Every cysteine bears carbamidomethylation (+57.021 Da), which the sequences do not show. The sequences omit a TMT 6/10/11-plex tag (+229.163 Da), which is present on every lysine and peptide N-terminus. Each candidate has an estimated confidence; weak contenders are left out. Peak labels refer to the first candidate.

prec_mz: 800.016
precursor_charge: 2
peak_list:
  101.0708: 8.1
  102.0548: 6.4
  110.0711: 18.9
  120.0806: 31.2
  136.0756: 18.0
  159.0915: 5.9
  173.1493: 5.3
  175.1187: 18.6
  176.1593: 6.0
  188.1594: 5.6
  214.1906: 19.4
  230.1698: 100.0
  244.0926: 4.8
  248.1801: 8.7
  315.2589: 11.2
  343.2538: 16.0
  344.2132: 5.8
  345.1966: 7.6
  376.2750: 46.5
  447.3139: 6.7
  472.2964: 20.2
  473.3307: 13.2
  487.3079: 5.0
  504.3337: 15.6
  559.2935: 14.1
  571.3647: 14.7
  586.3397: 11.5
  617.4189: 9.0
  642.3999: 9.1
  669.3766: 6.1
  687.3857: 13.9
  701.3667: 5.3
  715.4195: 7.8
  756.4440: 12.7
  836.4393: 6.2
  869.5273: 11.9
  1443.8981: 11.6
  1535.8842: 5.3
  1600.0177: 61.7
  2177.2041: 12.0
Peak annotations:
y1 376.28
y2 504.33
y3 617.42
b1 343.25
b2 472.30
b3 571.36
b4 642.40
b5 756.44
b6 869.53
y2-NH3 487.31
a1 315.26
Imm-Q 101.07
Imm-E 102.05
intact tag 230.17
Top candidate: LEVANLLLQK
Probability correct: 99%
Formula: C68[13C]8H133N15[15N]2O19
Intensity explained: 46%
Bonds covered: 9 of 9
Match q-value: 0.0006
Protein match: Ankyrin-3 (ANK3, Q12955)
Residues: 578-587
Protein's organism: Homo sapiens
Precursor neutral mass: 1598.017 Da
Stretches of unproven order: none

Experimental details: Derived from Homo sapiens. The sample: material: esophageal biopsy; multiplexed: Barrett's esophagus, paired adjacent normal and non-Barrett's control biopsies. Proteolytic enzyme: trypsin. The mass spectrometer used for acquisition was Q Exactive HF-X. The peak lists were processed by MaxQuant, which moves fragments of known charge to their 1+ m/z.